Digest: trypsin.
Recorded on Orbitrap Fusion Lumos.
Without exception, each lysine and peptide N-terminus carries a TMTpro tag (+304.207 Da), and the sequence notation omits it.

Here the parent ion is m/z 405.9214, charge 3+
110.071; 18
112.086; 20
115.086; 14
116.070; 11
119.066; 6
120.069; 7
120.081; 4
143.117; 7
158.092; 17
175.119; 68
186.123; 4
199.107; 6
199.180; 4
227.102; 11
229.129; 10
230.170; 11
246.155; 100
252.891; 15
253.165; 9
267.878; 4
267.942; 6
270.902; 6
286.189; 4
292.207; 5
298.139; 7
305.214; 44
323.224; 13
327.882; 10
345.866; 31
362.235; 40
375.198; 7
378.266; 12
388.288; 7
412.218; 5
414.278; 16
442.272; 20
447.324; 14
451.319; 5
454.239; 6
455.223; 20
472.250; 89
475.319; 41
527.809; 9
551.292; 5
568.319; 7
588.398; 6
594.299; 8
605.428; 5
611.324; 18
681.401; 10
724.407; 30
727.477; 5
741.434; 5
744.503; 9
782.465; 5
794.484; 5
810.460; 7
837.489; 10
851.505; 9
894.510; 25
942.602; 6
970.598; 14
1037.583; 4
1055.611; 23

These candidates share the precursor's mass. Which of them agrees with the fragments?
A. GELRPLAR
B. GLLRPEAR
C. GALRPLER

B, peptide GLLRPEAR. Match counts for b and y ions: 4 for A, 10 for B and 2 for C.

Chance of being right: 99%
Peaks accounted for: 246.155 is y2+ | 472.250 is y4+ | 175.119 is y1+ | 305.214 is cleaved tag | 475.319 is b2+ | 362.235 is b1+ | 724.407 is y6-NH3+ | 112.086 is imm R-NH3 | 455.223 is y4-NH3+ | 611.324 is y5-NH3+ | 158.092 is y1-NH3+ | 447.324 is a2+ | 970.598 is b6+ | 227.102 is PE internal | 229.129 is y2-NH3+ | 837.489 is y7-NH3+ | 744.503 is b4+ | 298.139 is PEA internal | 375.198 is y3+ | 454.239 is y4-H2O+ | 588.398 is b3+ | 942.602 is a6+ | 199.107 is PE-CO internal | 741.434 is y6+ | 727.477 is b4-NH3+